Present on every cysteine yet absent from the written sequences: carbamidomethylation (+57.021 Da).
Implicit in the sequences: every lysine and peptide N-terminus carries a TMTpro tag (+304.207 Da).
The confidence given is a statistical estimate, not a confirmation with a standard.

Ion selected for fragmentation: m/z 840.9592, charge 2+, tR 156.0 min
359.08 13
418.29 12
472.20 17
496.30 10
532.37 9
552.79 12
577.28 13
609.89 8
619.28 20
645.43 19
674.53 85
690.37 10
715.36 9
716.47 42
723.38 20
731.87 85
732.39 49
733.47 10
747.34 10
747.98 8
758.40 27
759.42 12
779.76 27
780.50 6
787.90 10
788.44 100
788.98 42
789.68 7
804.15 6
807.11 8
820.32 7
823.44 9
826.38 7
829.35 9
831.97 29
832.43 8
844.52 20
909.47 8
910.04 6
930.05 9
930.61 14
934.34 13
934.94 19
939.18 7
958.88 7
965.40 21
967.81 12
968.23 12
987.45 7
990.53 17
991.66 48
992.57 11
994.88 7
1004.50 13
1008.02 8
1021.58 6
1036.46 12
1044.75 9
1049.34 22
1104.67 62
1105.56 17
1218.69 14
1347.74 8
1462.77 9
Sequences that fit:
1. LNLAQFLNEDLS [almost certain]
PTMs: only the fixed ones | Formula: C69[13C]7H122N16[15N]2O24 | Matched intensity: 31% | Bond coverage: 10 of 11 | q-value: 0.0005 | Protein's organism: Homo sapiens
Fragment assignments:
  418.29 b1
  532.37 b2
  577.28 y5
  645.43 b3
  690.37 y6
  716.47 b4
  820.32 y7-NH3
  826.38 b5-H2O
  831.97 precursor-H2O(2+)
  844.52 b5
  965.40 y8
  991.66 b6
  992.57 b6+i
  1036.46 y9
  1104.67 b7
  1105.56 b7+i
  1218.69 b8
  1347.74 b9
  1462.77 b10

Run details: Sample species: Homo sapiens. Sample details: strain: Ramos; material: cells; extract: streptavidin enrichment of probe-labelled proteins (protein-directed ABPP); method: TMT multiplex, MS3, Orbitrap; multiplexed conditions: DMSO or competitors FWG-1A, FWG-1B, FWG-2A, FWG-2B (50 µM, 3 h) followed by alkyne probes FWG-3A, FWG-3B, FWG-4A, FWG-4B (10 µM, 1 h); fraction: 08. Protease for the digest: trypsin. The fragments were produced by CID. Fragment m/z values are accurate only to about 0.5.